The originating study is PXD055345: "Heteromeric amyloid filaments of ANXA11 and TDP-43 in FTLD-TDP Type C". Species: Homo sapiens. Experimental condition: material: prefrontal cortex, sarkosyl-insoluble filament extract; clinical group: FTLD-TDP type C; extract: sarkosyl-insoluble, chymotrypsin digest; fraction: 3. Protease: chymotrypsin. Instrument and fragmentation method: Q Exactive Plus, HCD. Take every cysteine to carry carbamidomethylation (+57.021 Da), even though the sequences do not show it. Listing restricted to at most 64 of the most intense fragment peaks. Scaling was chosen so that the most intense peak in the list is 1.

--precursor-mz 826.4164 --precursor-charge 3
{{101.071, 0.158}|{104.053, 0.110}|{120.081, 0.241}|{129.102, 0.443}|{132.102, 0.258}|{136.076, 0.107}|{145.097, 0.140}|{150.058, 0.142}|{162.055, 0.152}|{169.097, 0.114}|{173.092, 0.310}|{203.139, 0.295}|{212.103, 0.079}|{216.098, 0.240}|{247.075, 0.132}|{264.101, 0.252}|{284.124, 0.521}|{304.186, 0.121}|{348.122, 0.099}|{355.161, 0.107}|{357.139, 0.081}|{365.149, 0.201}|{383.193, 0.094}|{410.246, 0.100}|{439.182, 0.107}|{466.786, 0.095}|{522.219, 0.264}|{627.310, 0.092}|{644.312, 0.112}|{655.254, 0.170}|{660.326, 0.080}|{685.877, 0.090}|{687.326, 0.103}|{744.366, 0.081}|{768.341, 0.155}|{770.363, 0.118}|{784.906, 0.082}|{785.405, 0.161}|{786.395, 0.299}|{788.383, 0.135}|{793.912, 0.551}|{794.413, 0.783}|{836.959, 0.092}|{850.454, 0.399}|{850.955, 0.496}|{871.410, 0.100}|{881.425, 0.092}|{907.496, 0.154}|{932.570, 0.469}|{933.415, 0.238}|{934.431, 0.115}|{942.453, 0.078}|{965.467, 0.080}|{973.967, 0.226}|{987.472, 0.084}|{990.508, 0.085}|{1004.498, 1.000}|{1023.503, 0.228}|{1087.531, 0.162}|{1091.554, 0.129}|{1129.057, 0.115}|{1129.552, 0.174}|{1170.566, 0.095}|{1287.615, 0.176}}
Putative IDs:
  KLGNNCVFAPADVTSEKDVQTAL 0.99
Modifications: only the fixed ones; Monoisotopic mass: 2476.2268 Da; Bond coverage: 11 of 22; Protein's organism: Homo sapiens; Measured neutral mass: 2476.227 Da; Peptide ends: one end was not made by the enzyme; Order not fixed by the main ion series: K1-C6, F8-A9, P10-D12, S15-D18
Marked peaks:
{{101.071, 0.158} imm Q|{104.053, 0.110} n/a|{120.081, 0.241} imm F|{129.102, 0.443} n/a|{132.102, 0.258} y1|{136.076, 0.107} n/a|{145.097, 0.140} n/a|{150.058, 0.142} n/a|{162.055, 0.152} n/a|{169.097, 0.114} n/a|{173.092, 0.310} n/a|{203.139, 0.295} y2|{212.103, 0.079} n/a|{216.098, 0.240} n/a|{247.075, 0.132} n/a|{264.101, 0.252} n/a|{284.124, 0.521} internal PAD|{304.186, 0.121} y3|{348.122, 0.099} n/a|{355.161, 0.107} internal APAD|{357.139, 0.081} n/a|{365.149, 0.201} n/a|{383.193, 0.094} internal PADV|{410.246, 0.100} n/a|{439.182, 0.107} n/a|{466.786, 0.095} n/a|{522.219, 0.264} n/a|{627.310, 0.092} n/a|{644.312, 0.112} b12^2|{655.254, 0.170} n/a|{660.326, 0.080} n/a|{685.877, 0.090} n/a|{687.326, 0.103} b6|{744.366, 0.081} b14^2|{768.341, 0.155} n/a|{770.363, 0.118} n/a|{784.906, 0.082} n/a|{785.405, 0.161} n/a|{786.395, 0.299} b7|{788.383, 0.135} n/a|{793.912, 0.551} n/a|{794.413, 0.783} n/a|{836.959, 0.092} n/a|{850.454, 0.399} n/a|{850.955, 0.496} n/a|{871.410, 0.100} n/a|{881.425, 0.092} n/a|{907.496, 0.154} n/a|{932.570, 0.469} n/a|{933.415, 0.238} n/a|{934.431, 0.115} n/a|{942.453, 0.078} n/a|{965.467, 0.080} n/a|{973.967, 0.226} b18^2|{987.472, 0.084} b9-NH3|{990.508, 0.085} y9|{1004.498, 1.000} b9|{1023.503, 0.228} b19^2|{1087.531, 0.162} b20^2|{1091.554, 0.129} y10|{1129.057, 0.115} b21-H2O^2|{1129.552, 0.174} b21-NH3^2|{1170.566, 0.095} n/a|{1287.615, 0.176} b12}